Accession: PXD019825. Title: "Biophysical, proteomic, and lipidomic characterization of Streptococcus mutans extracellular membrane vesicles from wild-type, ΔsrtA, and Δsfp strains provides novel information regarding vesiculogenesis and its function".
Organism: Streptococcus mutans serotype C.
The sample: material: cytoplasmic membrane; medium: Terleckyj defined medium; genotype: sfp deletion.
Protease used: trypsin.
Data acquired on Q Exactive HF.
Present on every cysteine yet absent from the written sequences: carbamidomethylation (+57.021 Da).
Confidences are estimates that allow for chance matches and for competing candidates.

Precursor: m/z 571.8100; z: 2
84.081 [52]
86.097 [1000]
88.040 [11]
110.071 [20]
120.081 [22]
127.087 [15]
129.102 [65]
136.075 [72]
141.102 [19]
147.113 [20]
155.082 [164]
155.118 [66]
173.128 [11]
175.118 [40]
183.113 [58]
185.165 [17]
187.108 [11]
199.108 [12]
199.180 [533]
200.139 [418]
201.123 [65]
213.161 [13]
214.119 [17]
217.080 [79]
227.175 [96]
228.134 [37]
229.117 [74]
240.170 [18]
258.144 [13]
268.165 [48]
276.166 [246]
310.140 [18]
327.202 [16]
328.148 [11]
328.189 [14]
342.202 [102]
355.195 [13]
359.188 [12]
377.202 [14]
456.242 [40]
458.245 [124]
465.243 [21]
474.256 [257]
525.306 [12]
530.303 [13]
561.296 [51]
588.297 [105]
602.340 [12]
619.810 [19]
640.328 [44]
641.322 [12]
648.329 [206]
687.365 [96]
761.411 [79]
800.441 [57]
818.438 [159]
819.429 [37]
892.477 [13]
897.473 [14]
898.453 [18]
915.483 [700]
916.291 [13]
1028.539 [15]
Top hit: NIPGISGIDTR, 99%
Mods: none
Chemical formula: C48H83N15O17
Error: -3.2 ppm
Explained intensity: 64%
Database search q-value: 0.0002
Protein: Carbamoyl phosphate synthase small chain (carA, Q8DUP4)
Labelled peaks:
m/z 175.118: y(1)
m/z 276.166: y(2)
m/z 561.296: y(5)
m/z 648.329: y(6)
m/z 761.411: y(7)
m/z 818.438: y(8)
m/z 915.483: y(9)
m/z 458.245: y(9)++
m/z 228.134: b(2)
m/z 897.473: y(9)-H2O
m/z 898.453: y(9)-NH3
m/z 200.139: a(2)
m/z 127.087: int PG-CO
m/z 155.082: int PG
m/z 173.128: int IS-CO
m/z 183.113: int IS-H2O
m/z 201.123: int IS
m/z 217.080: int DT
m/z 229.117: int ID
m/z 258.144: int GIS
m/z 268.165: int IPG
m/z 355.195: int PGIS
m/z 86.097: immonium L/I
m/z 88.040: immonium D